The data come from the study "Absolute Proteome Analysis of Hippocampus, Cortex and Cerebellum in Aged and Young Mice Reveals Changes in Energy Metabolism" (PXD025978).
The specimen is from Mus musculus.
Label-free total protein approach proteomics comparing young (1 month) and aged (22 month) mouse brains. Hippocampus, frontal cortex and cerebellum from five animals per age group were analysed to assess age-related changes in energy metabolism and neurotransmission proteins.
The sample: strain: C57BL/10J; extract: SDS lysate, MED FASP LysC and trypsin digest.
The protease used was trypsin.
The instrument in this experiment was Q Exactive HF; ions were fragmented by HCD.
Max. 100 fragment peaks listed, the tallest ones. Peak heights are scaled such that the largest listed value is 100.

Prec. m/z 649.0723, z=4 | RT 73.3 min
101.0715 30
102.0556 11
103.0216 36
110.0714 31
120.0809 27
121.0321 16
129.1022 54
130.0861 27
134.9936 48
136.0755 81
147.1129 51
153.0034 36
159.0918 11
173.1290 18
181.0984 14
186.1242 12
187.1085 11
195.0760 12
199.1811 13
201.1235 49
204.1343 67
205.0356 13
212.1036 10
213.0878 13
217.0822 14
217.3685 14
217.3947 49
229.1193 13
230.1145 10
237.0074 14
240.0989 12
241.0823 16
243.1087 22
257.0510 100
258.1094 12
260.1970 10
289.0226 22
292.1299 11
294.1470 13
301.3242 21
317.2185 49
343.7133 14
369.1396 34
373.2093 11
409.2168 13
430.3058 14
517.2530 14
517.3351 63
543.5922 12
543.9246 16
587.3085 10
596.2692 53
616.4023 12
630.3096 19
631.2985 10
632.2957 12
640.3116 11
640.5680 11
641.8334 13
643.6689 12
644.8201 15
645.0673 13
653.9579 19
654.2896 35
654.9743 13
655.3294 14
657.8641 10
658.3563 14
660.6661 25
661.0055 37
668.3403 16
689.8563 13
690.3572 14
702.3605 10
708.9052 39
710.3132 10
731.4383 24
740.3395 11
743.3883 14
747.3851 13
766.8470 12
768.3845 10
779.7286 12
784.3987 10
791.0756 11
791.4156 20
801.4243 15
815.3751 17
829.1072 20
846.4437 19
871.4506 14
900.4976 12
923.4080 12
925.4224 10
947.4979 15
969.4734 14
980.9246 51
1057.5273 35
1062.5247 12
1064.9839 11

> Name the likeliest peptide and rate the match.
QEQIDIRHLGHCTDTDDVSLLGK
Reliability: secure

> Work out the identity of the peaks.
a1 (101.0715); E immonium (102.0556); H immonium (110.0714); y1-H2O (129.1022); y1-NH3 (130.0861); y1 (147.1129); y2-H2O (186.1242); y2-NH3 (187.1085); y2 (204.1343); a2 (230.1145); b2-H2O (240.0989); b2-NH3 (241.0823); b2 (258.1094); y3 (317.2185); b3-NH3 (369.1396); y4 (430.3058); y5 (517.3351); b10-NH3^2+ (587.3085); b5-H2O (596.2692); y6 (616.4023); prec-NH3^4+ (644.8201); prec-NH3^4+ 13C (645.0673); b11-H2O^2+ (655.3294); y18^3+ (660.6661); y18^3+ 13C (661.0055); y7 (731.4383); b14-NH3^2+ (815.3751); y8 (846.4437); b16-NH3^2+ (923.4080); y9 (947.4979); b17-NH3^2+ (980.9246); y10 (1062.5247)

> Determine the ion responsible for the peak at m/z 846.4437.
m/z 846.4437 is y8: the last 8 residues (DDVSLLGK), charge 1+.

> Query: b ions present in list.
b2.